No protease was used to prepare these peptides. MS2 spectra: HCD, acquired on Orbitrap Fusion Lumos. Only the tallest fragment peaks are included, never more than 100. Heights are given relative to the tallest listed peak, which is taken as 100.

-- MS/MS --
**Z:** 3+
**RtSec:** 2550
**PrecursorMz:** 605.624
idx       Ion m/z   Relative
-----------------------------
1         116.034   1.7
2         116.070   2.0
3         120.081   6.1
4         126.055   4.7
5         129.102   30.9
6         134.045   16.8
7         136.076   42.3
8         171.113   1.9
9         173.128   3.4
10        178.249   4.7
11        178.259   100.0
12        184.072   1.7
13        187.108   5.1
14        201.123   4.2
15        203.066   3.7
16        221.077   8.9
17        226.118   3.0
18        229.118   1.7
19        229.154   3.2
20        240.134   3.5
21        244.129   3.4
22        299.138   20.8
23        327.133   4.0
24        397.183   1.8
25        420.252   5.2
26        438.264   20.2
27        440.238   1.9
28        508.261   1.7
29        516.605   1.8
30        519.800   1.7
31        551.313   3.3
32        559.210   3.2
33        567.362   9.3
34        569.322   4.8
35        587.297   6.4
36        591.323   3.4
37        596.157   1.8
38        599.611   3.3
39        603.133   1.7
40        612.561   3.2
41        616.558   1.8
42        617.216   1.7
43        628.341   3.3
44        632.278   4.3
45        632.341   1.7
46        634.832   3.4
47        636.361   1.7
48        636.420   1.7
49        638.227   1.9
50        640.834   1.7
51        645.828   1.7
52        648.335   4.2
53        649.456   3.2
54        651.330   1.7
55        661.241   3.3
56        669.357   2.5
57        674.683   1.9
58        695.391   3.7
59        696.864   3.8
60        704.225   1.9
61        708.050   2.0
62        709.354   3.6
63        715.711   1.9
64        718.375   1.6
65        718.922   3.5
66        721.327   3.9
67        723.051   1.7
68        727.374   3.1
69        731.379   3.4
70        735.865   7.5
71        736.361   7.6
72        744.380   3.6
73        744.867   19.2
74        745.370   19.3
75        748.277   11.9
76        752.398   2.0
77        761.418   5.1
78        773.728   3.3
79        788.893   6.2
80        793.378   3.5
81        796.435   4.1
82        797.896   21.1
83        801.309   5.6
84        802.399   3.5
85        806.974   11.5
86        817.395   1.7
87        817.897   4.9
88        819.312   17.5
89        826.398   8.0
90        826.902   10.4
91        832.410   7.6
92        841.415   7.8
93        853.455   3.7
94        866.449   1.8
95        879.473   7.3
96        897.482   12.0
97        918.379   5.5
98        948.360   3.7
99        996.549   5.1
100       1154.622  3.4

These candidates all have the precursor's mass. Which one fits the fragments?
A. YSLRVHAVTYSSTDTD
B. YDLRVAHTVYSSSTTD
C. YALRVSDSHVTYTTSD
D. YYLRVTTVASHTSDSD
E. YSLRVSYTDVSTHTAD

Answer: D

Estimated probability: 0.99
Peaks accounted for: 136.076 imm. Y; 797.896 b14 2+; 299.138 a2; 745.370 y14 2+ 13C; 744.867 y14 2+; 819.312 y8; 134.045 y1; 897.482 b7; 748.277 y7; 826.902 y15 2+ 13C; 221.077 y2; 826.398 y15 2+; 841.415 b15 2+; 736.361 y14-NH3 2+; 832.410 b15-H2O 2+; 735.865 y14-H2O 2+; 879.473 b7-H2O; 788.893 b14-H2O 2+; 918.379 y9; 996.549 b8; 201.123 int(VT); 796.435 b6; 327.133 b2; 696.864 b12 2+; 695.391 b5; 203.066 y2-H2O; 173.128 int(VT-CO); 1154.622 b10; 731.379 b13-H2O 2+; 661.241 y6; 171.113 int(VA); 440.238 b7-H2O 2+; 397.183 int(ASHT); 817.395 y15-H2O 2+; 116.034 y1-H2O